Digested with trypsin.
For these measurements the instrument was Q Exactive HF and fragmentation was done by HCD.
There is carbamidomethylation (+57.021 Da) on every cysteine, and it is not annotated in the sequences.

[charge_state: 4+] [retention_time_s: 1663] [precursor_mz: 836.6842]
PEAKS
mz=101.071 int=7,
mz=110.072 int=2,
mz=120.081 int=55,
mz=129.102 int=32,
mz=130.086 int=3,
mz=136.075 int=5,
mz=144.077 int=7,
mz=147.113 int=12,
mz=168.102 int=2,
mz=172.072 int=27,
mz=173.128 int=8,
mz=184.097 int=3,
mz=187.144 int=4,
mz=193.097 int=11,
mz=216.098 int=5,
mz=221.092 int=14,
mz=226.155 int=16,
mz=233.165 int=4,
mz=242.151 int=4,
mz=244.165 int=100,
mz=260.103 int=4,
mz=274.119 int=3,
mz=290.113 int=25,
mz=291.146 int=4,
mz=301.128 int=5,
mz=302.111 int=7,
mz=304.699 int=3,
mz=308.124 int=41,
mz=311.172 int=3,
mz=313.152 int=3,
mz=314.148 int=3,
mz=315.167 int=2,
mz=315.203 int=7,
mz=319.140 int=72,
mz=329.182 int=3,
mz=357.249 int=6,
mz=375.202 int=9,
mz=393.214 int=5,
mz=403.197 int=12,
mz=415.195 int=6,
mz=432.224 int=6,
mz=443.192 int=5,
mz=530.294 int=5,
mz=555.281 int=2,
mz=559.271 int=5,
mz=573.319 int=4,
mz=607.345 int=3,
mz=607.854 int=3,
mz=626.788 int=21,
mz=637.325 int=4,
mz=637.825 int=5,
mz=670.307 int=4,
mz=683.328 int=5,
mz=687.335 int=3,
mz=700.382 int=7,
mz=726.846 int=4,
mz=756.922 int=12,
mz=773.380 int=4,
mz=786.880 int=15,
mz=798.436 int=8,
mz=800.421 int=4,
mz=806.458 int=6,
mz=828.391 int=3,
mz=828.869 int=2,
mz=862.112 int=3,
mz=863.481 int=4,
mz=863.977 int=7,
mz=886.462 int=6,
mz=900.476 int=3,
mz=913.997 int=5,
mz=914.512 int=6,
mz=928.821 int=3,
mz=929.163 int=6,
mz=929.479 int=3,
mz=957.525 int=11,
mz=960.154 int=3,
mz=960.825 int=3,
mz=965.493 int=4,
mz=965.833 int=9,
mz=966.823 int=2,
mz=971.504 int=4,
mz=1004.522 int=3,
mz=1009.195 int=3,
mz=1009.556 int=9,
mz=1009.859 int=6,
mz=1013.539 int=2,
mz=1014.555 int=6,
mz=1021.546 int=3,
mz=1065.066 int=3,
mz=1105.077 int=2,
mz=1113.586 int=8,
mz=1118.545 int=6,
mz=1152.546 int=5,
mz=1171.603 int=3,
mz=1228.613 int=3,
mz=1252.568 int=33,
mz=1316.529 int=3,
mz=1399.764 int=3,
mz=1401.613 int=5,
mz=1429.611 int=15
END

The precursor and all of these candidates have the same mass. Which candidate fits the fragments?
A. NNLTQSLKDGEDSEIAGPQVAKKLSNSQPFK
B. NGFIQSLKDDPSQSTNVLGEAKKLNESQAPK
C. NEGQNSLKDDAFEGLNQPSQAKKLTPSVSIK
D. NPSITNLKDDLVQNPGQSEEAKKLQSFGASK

B - NGFIQSLKDDPSQSTNVLGEAKKLNESQAPK.

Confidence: 99%
Annotation: immonium Q at 101.071; immonium F at 120.081; y(1)-H2O at 129.102; y(1)-NH3 at 130.086; a(2) at 144.077; y(1) at 147.113; b(2) at 172.072; internal QS at 216.098; y(2)-H2O at 226.155; internal IQ at 242.151; y(2) at 244.165; a(3) at 291.146; b(3)-H2O at 301.128; b(3)-NH3 at 302.111; internal IQS-H2O at 311.172; internal PSQ at 313.152; internal TNV at 315.167; y(3) at 315.203; b(3) at 319.140; internal IQS at 329.182; b(4)-NH3 at 415.195; b(4) at 432.224; y(5) at 530.294; y(11)++ at 607.345; y(13)++ at 700.382; y(14)++ at 756.922; y(7) at 773.380; y(15)++ at 806.458; y(24)+++ at 862.112; y(16)++ at 863.481; y(16)++ 13C at 863.977; y(8) at 886.462; y(17)++ at 913.997; y(26)+++ at 928.821; y(26)+++ 13C at 929.163; y(18)++ at 957.525; y(27)+++ at 971.504; y(28)+++ at 1009.195; y(9) at 1014.555; y(19)++ at 1021.546; y(20)++ at 1065.066; y(21)-NH3++ at 1105.077; y(21)++ at 1113.586; b(10) at 1118.545; y(23)++ at 1228.613; y(13) at 1399.764